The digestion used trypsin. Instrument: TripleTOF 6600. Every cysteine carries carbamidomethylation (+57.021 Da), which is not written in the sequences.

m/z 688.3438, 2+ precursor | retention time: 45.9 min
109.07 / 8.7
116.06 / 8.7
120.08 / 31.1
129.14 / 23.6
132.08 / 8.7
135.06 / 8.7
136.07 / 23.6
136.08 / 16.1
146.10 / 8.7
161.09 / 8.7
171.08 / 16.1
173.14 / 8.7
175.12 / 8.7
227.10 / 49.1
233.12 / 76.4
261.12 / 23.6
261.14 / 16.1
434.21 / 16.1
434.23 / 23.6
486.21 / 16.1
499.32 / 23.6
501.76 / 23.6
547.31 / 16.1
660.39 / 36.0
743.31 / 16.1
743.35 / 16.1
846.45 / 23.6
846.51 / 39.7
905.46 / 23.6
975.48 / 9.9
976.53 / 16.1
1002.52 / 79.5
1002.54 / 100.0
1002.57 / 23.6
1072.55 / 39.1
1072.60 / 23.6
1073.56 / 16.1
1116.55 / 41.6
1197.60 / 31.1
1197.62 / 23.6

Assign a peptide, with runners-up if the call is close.
STDPEWLIMQR [fairly high, 90%]

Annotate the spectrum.
175.12 = y1, 434.23 = y3, 547.31 = y4, 660.39 = y5, 846.45 = y6, 975.48 = y7, 1072.55 = y8, 171.08 = b2-18, 161.09 = a2, 1073.56 = y8 iso1

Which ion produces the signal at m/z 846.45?
m/z 846.45 is identified as y6, representing the last 6 residues (WLIMQR), charge 1+.

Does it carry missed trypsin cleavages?
Missed sites: 0.

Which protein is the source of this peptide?
Lysosomal Pro-X carboxypeptidase (VIT_06s0061g01010, F6GW68), residues 445 to 455 (not unique: other genes encoding it, 4).

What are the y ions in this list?
y1, y3, y4, y5, y6, y7 and y8.